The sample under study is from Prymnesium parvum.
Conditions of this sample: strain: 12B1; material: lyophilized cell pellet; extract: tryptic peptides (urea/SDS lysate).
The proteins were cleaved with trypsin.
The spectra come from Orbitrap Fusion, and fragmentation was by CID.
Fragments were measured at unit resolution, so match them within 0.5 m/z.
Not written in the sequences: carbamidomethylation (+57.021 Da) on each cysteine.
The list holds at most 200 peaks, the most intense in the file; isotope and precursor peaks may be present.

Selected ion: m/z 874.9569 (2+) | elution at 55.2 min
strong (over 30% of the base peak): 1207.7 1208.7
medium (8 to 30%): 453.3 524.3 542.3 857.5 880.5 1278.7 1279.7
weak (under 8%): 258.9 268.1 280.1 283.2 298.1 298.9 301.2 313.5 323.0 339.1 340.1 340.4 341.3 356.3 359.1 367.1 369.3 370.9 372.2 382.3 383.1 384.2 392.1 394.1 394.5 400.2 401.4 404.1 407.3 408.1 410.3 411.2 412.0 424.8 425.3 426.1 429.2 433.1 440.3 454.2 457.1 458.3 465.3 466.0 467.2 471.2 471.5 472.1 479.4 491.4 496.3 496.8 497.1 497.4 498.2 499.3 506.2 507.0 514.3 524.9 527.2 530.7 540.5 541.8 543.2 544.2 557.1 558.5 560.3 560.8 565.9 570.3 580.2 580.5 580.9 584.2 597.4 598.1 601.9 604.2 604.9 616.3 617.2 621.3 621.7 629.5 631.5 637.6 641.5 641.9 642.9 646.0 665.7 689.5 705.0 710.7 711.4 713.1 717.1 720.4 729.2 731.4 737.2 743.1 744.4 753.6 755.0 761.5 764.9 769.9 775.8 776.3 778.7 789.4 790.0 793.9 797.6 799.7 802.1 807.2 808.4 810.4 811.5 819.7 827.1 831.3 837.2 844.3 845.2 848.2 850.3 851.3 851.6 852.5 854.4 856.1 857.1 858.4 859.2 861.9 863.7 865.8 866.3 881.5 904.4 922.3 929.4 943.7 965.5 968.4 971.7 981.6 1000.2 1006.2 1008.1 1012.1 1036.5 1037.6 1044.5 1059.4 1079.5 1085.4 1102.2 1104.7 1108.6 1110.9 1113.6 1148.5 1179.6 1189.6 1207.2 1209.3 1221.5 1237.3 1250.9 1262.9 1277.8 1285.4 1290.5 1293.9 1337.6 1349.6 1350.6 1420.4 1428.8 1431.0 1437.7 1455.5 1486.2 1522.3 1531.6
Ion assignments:
499.3 y5
641.5 y7 +AA
880.5 y10 +PAA
981.6 y11 +T
1207.7 y13 +PE
1278.7 y14 +A
1349.6 y15 +A
471.2 b6
542.3 b7 +A
1108.6 b13
1250.9 b15 +AA
382.3 b5-H2O
453.3 b6-H2O
524.3 b7-H2O
851.6 b10-H2O
514.3 a7
383.1 b5-H2O isotope
454.2 b6-H2O isotope
543.2 b7 isotope
852.5 b10-H2O isotope
881.5 y10 isotope
1208.7 y13 isotope
1279.7 y14 isotope
1350.6 y15 isotope
Shortlist:
- AGLASAAPETPAAAASPAPK | 0.99
Elemental formula: C76H125N21O26; Calculated mass: 1747.9105 Da; Explained intensity: 53%; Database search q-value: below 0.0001; Protein match: CRC domain-containing protein (AB1Y20_020690, A0AB34JU68); Position in protein: 663-682; Taxon: Prymnesium parvum; Order not shown by the fragments: A1-S5, P8-E9, P11-A13, S16-K20